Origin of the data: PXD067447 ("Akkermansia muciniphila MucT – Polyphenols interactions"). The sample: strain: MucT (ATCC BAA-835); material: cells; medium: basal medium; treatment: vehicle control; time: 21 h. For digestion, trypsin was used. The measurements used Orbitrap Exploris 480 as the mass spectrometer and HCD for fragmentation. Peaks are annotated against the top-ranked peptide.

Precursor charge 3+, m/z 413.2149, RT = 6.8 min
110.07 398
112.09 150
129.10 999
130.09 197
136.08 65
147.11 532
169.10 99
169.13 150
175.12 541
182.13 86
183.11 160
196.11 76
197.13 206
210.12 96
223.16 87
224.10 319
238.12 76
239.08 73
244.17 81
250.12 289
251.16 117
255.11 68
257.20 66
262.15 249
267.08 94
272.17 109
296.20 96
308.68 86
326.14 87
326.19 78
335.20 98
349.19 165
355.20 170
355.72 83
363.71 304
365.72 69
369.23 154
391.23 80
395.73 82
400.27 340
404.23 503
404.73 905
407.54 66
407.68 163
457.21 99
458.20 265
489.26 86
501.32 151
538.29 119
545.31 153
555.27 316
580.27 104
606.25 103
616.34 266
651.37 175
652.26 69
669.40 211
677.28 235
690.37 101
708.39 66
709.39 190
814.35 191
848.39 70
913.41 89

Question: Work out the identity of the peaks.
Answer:
175.12 → y1
262.15 → y2
606.25 → y5
677.28 → y6
814.35 → y7
407.68 → y7^2+
913.41 → y8
457.21 → y8^2+
555.27 → y10^2+
272.17 → b5-H2O^2+
407.54 → p-NH3^3+
296.20 → int PVV
110.07 → imm. H
112.09 → imm. R-NH3

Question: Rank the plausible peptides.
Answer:
1. KPVVHANDDSR (confidence 0.99)